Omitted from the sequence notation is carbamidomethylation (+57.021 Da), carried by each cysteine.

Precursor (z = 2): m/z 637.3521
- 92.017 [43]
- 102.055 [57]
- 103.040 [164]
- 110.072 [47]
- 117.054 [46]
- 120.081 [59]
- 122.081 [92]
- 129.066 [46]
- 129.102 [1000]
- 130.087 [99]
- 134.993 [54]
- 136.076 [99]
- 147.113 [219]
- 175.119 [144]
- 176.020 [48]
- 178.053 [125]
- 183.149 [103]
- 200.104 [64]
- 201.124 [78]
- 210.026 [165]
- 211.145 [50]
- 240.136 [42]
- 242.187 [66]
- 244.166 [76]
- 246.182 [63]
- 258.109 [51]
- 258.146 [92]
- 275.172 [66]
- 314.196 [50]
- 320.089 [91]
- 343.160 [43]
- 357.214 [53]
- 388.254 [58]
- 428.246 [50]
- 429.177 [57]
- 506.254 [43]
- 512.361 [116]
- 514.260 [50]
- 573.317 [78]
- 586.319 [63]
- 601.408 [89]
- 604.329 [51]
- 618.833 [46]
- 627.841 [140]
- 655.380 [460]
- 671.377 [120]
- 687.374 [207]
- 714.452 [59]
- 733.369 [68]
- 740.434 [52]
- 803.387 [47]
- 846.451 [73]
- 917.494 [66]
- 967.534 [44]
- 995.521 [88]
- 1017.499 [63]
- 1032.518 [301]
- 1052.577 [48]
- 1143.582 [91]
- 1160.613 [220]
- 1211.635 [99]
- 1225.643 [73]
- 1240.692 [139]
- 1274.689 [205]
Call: IKDALESEIQK
How sure: 99%
Modified residues: none
Calculated mass: 1272.6925 Da
Mass error: -2.3 ppm
Matched intensity: 39%
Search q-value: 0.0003
Organism: Saccharomyces cerevisiae
Stretches of unproven order: S7-E8
Labelled peaks:
imm E 102.06
y1-H2O 129.10
y1-NH3 130.09
y1 147.11
b2 242.19
y2-NH3 258.15
y2 275.17
b3 357.21
y3 388.25
b4 428.25
y5-H2O 586.32
y5 604.33
y6 733.37
y7 846.45
y8 917.49
y9 1032.52
y10-NH3 1143.58
y10 1160.61

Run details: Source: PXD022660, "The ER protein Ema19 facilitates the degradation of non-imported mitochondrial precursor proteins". Species in the dataset: Chlamydomonas reinhardtii and Saccharomyces cerevisiae. Sample conditions: material: cell lysate; medium: full medium with 2% glucose; extract: GFP-Trap co-immunoprecipitation, on-bead tryptic digest. Proteins were cut into peptides with trypsin. Spectra were acquired on Q Exactive HF. The peak lists were processed by MaxQuant, which moves fragments of known charge to their 1+ m/z.